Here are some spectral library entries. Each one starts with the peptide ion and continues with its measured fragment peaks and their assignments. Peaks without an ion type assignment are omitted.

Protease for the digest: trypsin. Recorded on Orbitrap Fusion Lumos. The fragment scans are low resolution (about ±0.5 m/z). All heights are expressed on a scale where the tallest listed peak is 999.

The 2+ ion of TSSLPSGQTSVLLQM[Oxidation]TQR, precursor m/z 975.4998
171.13 155 b2-H2O
175.20 454 y1
189.20 227 b2
258.10 999 b3-H2O
276.12 328 b3
361.19 157 a4
404.24 147 y3
551.25 212 y4
662.34 299 y5-NH3
679.30 443 y5
680.26 132 y5 iso1
781.43 391 y14²⁺
792.50 348 y6
829.15 119 y15-H2O²⁺
841.49 270 b9-H2O
905.52 500 y7
1027.55 294 b11-H2O
1091.63 206 y9
1192.58 239 y10
1561.74 160 y14
P(correct): 99%

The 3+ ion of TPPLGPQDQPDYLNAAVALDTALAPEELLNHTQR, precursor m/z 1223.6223
136.09 46 immonium Y
171.08 160 a2
175.18 69 y1
199.13 128 b2
296.18 52 b3
391.29 48 b4-H2O
404.26 46 y3
409.30 95 b4
466.28 52 b5
541.37 80 y4
570.27 49 y9²⁺
618.86 141 y10²⁺
654.38 69 y11²⁺
655.21 198 y5
656.27 84 y5 iso1
691.39 49 b7
712.00 100 y20³⁺ or b13²⁺
768.57 129 y6
789.46 43 b8-NH3
804.54 999 b15²⁺
839.90 275 b16²⁺
889.48 165 b17²⁺
916.04 51 b18-H2O²⁺
934.39 220 b9
935.38 63 b9 iso1
1146.54 56 b11
1236.66 334 y10
1237.61 174 y10 iso1
1307.61 143 y11
1308.70 38 y11 iso1
1309.62 72 b12
1310.58 40 b12 iso1
1420.77 65 y12
P(correct): 99%

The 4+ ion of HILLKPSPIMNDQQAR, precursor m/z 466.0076
104.17 91 immonium M
110.16 204 immonium H
175.19 148 y1
223.23 265 a2
246.20 261 y2
251.22 225 b2
346.32 93 b3-H2O
364.26 67 b3
366.30 67 y6²⁺
374.23 231 y3
395.42 226 b7²⁺
477.35 102 b4
485.29 120 y4-NH3
491.51 81 b9-H2O²⁺
500.57 182 b9²⁺
502.28 111 y4
617.39 106 y5
680.61 67 b12²⁺
731.46 999 y6
732.41 125 y6 iso1
P(correct): 99%

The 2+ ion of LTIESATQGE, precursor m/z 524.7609
148.13 637 y1
187.20 640 a2
197.20 130 b2-H2O
205.12 999 y2
215.20 426 b2
310.28 296 b3-H2O
315.21 250 y3-H2O
333.23 163 y3
417.18 159 y4-NH3
429.25 71 a4
434.25 145 y4
457.32 174 b4
544.34 85 b5
597.40 152 b6-H2O
615.35 89 b6
698.42 160 b7-H2O
P(correct): 99%